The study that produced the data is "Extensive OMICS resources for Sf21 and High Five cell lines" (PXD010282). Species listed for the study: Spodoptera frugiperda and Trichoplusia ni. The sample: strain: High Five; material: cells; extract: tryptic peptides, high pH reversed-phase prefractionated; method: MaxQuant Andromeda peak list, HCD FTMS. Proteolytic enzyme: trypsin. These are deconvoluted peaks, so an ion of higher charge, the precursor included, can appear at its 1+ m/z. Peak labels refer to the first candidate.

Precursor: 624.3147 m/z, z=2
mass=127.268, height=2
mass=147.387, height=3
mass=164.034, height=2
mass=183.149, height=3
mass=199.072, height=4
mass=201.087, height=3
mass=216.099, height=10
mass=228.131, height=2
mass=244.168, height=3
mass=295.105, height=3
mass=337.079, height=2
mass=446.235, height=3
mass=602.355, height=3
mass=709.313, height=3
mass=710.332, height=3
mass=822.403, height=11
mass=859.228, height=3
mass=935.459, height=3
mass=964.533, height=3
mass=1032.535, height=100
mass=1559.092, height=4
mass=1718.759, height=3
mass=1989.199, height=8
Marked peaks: 709.313: y5+ | 822.403: y6+ | 1032.535: y8+ | 216.099: b2+ | 199.072: b2-NH3+
Putative IDs: {"SQPLLC(+57.02)LTC(+57.02)R": "high, 90%"}
Matched intensity: 70%; Taxon: Trichoplusia ni; Neutral mass: 1246.615 Da; Order not shown by the fragments: S1-Q2, P3-L4, C6-R10